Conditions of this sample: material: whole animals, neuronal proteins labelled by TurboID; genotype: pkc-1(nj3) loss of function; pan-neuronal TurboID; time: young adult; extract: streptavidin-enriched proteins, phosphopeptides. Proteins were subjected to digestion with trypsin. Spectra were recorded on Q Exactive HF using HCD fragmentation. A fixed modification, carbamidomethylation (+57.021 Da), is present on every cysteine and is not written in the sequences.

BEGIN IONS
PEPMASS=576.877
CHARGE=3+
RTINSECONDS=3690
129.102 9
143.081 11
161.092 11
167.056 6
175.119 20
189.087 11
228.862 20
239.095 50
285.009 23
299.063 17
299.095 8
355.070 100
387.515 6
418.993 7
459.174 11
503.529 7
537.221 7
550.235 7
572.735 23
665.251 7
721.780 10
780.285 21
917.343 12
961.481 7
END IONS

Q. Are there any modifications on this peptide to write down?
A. Yes. Present: phosphorylation on S3.

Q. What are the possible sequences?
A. {"STS(+79.97)NDAGVHDDDMER": "95%"}

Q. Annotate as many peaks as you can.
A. 161.092 a2, 175.119 y1, 189.087 b2, 459.174 y7^2, 537.221 y9^2, 550.235 y4, 572.735 y10^2, 665.251 y5, 721.780 y13-98^2, 780.285 y6, 917.343 y7